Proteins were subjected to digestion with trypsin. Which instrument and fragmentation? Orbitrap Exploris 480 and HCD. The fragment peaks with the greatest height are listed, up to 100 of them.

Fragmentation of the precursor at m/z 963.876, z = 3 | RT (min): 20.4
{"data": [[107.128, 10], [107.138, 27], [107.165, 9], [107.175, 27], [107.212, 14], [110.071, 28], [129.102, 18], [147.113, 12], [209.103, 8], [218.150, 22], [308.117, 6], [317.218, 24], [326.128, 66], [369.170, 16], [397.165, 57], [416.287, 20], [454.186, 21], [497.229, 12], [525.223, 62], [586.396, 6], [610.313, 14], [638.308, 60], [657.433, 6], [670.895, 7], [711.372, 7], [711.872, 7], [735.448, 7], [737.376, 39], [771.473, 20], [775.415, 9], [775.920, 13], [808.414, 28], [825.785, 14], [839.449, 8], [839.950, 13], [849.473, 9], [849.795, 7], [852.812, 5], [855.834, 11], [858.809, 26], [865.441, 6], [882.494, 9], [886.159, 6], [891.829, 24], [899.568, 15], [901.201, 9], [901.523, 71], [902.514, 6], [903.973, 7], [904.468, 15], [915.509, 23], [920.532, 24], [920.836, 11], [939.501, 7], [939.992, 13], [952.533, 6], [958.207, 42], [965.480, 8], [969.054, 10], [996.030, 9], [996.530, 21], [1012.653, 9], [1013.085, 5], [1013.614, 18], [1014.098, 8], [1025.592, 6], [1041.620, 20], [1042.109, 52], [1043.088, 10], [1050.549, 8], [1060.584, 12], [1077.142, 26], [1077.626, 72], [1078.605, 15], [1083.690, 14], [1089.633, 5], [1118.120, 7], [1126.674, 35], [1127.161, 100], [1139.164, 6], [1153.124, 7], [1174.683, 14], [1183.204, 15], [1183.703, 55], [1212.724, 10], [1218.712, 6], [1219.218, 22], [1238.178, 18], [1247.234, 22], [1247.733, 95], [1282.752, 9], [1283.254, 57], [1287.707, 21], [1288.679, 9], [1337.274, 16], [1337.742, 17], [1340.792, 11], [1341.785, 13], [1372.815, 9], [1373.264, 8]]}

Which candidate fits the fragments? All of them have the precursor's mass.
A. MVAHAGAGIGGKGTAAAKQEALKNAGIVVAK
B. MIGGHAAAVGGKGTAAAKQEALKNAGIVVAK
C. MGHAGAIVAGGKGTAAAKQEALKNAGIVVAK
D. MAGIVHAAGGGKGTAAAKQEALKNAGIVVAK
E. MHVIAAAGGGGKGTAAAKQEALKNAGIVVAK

C; MGHAGAIVAGGKGTAAAKQEALKNAGIVVAK.

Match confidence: very strong
Matched peaks:
147.11: y1
218.15: y2
317.22: y3
416.29: y4
586.40: y6
657.43: y7
771.47: y8
899.57: y9
1012.65: y10
1083.69: y11
1212.72: y12
1340.79: y13
670.90: y13^2
920.53: y19^2
1013.09: y21^2
1041.62: y22^2
1126.67: y24^2
1183.20: y25^2
1218.71: y26^2
1247.23: y27^2
1282.75: y28^2
326.13: b3
397.17: b4
454.19: b5
525.22: b6
638.31: b7
737.38: b8
808.41: b9
865.44: b10
1050.55: b12
711.37: b17^2
775.42: b18^2
839.45: b19^2
903.97: b20^2
996.03: b22^2
129.10: y1-H2O
1174.68: y25-NH3^2
308.12: b3-H2O
369.17: a4
497.23: a6
610.31: a7
958.21: parent-NH3^3
209.10: int HA
110.07: imm. H
711.87: b17^2 iso1
775.92: b18^2 iso1
839.95: b19^2 iso1
904.47: b20^2 iso1
996.53: b22^2 iso1
1341.79: y13 iso1